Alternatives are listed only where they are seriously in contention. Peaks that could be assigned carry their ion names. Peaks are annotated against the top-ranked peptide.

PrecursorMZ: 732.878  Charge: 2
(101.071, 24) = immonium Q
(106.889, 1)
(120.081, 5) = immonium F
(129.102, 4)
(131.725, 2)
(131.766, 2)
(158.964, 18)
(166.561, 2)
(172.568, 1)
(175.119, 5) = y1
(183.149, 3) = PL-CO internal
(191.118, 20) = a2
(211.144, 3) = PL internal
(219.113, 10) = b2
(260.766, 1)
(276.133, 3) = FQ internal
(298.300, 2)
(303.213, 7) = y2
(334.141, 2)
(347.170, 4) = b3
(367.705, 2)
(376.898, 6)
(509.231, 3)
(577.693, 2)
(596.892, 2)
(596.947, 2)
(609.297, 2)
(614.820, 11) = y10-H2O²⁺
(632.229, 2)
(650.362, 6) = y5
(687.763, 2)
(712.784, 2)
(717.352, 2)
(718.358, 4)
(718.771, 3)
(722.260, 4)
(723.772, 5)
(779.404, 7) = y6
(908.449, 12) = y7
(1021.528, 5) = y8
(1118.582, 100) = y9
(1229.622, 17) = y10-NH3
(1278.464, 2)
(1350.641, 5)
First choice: AFQPLEEAFEKR (prob. 0.99)
Mods: none
Chemical formula: C67H101N17O20
Calculated monoisotopic mass: 1463.7409 Da
Intensity explained: 74%
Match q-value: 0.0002
Observed mass: 1463.741 Da

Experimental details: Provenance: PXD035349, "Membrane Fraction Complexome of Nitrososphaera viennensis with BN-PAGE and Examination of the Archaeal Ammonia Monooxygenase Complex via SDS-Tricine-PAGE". Organism: Nitrososphaera viennensis EN76. The sample: strain: EN76; material: membrane fraction; medium: freshwater medium with ammonium chloride and pyruvate; setting: continuous bioreactor culture; extract: n-dodecyl-beta-D-maltoside solubilised membrane proteins, gel bands. Cleaved with trypsin. Instrument of acquisition: Q Exactive HF. Note that fragments of known charge are reported as if singly charged.